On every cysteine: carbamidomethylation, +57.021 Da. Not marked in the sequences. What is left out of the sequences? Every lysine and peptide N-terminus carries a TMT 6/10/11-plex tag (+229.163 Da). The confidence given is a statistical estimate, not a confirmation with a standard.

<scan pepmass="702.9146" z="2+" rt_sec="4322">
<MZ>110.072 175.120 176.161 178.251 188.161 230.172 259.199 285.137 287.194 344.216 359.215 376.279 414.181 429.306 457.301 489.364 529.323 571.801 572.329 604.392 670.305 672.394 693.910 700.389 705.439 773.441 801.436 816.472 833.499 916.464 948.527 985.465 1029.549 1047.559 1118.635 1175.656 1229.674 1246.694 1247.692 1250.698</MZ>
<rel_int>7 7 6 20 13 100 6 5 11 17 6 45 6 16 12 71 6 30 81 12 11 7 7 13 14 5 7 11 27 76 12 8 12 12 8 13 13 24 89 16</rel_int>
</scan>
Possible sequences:
* GGLDQTDLK - 99%
Formula: C55[13C]8H107N13[15N]2O20 | Theoretical neutral mass: 1403.8026 Da | Precursor mass error: +8.6 ppm | Intensity explained: 66% | Protein match: 4Fe-4S ferredoxin-type domain-containing protein (Dhaf_3083, B8G045) | Residues: 691-699 | Protein's organism: Desulfitobacterium hafniense | Precursor neutral mass: 1403.815 Da | Termini: one end was not made by the enzyme
Peak identities: 230.172 cleaved tag, 572.329 b4, 916.464 b7, 489.364 y2, 376.279 y1, 833.499 y5, 344.216 b2, 429.306 a3, 705.439 y4, 700.389 b5, 604.392 y3, 1029.549 b8, 457.301 b3, 948.527 y6, 816.472 y5-NH3, 287.194 b1, 1118.635 y8, 801.436 b6, 672.394 a5, 693.910 precursor-H2O^2+, 259.199 a1, 773.441 a6

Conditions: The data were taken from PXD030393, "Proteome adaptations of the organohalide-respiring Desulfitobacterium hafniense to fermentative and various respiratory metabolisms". Source species: Desulfitobacterium hafniense DCB-2. The digesting enzyme was trypsin. Instrument: Orbitrap Fusion Lumos, HCD.